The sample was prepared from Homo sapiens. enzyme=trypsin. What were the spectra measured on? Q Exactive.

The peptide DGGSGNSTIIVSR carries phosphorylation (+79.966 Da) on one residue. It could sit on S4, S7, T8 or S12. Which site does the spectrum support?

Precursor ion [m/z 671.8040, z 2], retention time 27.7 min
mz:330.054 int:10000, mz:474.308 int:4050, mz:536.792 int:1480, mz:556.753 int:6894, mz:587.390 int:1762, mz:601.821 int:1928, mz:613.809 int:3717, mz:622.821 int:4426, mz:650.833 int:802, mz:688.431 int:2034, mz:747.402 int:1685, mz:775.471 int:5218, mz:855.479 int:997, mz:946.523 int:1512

The signal assigned to y7 at 775.471 and y9 at 946.523 is compatible with S4 and not with S7. Putting the modification on S4 matches y6 at 688.431, y7 at 775.471 and y9 at 946.523; putting it on T8 does not. Ion evidence (y4 at 474.308, y6 at 688.431 and y7 at 775.471) fits S4, not S12. The modification resides on S4; written in full, DGGS[Phospho]GNSTIIVSR.

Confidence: very strong, 99%
Matched peaks: 775.471 is y7; 622.821 is p-H3PO4++; 474.308 is y4; 688.431 is y6; 587.390 is y5; 946.523 is y9; 536.792 is y11-H3PO4++